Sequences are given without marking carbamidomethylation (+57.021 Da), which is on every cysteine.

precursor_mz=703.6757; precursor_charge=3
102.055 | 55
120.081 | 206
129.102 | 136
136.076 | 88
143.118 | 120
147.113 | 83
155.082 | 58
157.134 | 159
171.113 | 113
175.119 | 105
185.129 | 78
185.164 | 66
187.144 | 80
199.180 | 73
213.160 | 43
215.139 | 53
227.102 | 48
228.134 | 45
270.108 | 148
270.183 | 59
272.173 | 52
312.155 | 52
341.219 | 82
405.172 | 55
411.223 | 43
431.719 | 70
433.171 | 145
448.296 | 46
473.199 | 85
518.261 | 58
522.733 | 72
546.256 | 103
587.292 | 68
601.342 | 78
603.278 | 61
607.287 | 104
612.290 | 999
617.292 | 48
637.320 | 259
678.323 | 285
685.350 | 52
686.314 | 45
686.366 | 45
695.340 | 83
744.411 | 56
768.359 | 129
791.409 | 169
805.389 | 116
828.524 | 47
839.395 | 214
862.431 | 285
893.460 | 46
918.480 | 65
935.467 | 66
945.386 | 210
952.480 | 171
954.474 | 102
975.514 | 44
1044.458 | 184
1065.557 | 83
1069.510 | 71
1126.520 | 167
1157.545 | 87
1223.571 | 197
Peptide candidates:
- FAHMNSQEVIIAMPEYTK [fairly confident]
Modified residues: none | Formula: C94H145N23O28S2 | Monoisotopic mass: 2108.0071 Da | Matched intensity: 29% | Bonds covered: 8 of 17 | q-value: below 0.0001 | Protein match: OmpH family outer membrane protein (DWX27_18275, A0AAQ0RRN4) | Residues: 23-40 | Taxon: Bacteroides intestinalis | Order taken from the database: F1-E8, P14-E15, Y16-T17
Fragment assignments:
102.055 | 55 <imm E>
120.081 | 206 <imm F>
129.102 | 136 <y1-H2O>
136.076 | 88 <imm Y>
143.118 | 120 <none>
147.113 | 83 <y1>
155.082 | 58 <none>
157.134 | 159 <none>
171.113 | 113 <none>
175.119 | 105 <none>
185.129 | 78 <none>
185.164 | 66 <none>
187.144 | 80 <none>
199.180 | 73 <none>
213.160 | 43 <none>
215.139 | 53 <none>
227.102 | 48 <none>
228.134 | 45 <none>
270.108 | 148 <none>
270.183 | 59 <none>
272.173 | 52 <none>
312.155 | 52 <none>
341.219 | 82 <none>
405.172 | 55 <none>
411.223 | 43 <y3>
431.719 | 70 <none>
433.171 | 145 <none>
448.296 | 46 <none>
473.199 | 85 <b8^2>
518.261 | 58 <none>
522.733 | 72 <b9^2>
546.256 | 103 <none>
587.292 | 68 <none>
601.342 | 78 <none>
603.278 | 61 <none>
607.287 | 104 <none>
612.290 | 999 <none>
617.292 | 48 <none>
637.320 | 259 <y5>
678.323 | 285 <none>
685.350 | 52 <none>
686.314 | 45 <none>
686.366 | 45 <none>
695.340 | 83 <none>
744.411 | 56 <none>
768.359 | 129 <y6>
791.409 | 169 <none>
805.389 | 116 <none>
828.524 | 47 <none>
839.395 | 214 <y7>
862.431 | 285 <none>
893.460 | 46 <none>
918.480 | 65 <none>
935.467 | 66 <none>
945.386 | 210 <b8>
952.480 | 171 <y8>
954.474 | 102 <none>
975.514 | 44 <none>
1044.458 | 184 <b9>
1065.557 | 83 <y9>
1069.510 | 71 <none>
1126.520 | 167 <none>
1157.545 | 87 <b10>
1223.571 | 197 <none>
Looks chimeric with: ALPGDYIATMEAR/2 at m/z 704.35, with y1 = 175.119; b2 = 185.129; y5 = 607.287; b6 = 617.292; y6 = 678.323; y7 = 791.409; y8 = 954.474; y10 = 1126.520; y11 = 1223.571

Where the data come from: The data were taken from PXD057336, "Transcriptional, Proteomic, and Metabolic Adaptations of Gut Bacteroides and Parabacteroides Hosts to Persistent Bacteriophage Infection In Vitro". Protein cleavage by trypsin. Acquired on Orbitrap Exploris 480 with HCD.